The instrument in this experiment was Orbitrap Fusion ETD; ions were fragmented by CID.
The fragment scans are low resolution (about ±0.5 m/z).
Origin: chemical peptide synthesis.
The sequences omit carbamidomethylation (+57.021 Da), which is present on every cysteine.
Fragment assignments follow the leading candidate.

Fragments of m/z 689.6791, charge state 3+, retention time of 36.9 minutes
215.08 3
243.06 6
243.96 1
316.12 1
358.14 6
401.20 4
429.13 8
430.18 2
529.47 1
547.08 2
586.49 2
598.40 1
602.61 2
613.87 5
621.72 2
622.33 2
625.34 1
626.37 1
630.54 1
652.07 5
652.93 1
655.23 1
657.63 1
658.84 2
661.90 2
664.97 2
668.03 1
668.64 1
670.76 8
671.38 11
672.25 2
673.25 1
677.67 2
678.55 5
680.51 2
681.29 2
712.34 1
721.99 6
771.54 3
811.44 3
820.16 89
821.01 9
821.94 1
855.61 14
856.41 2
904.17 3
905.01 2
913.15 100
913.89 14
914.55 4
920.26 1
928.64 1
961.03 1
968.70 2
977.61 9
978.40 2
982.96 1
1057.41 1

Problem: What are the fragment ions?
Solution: 586.49 y10²⁺, 621.72 y11²⁺ +A, 721.99 y13²⁺ +SI, 771.54 y14²⁺ +V, 820.16 y15²⁺ +P, 855.61 y16²⁺ +A, 913.15 y17²⁺ +D, 977.61 y18²⁺ +E, 652.07 y18³⁺, 243.06 b2 +LE, 358.14 b3 +D, 429.13 b4 +A, 430.18 b4 M+1

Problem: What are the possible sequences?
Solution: LEDAPVSIANPFTNGHQEK - 99%

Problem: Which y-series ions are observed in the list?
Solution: y10, y11, y13, y14, y15, y16, y17 and y18.

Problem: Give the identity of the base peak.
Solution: Peak m/z 913.15 -> y17²⁺: the last 17 residues (DAPVSIANPFTNGHQEK), charge 2+.

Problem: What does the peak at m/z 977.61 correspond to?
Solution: For m/z 977.61, the assignment is y18²⁺: the last 18 residues (EDAPVSIANPFTNGHQEK), charge 2+.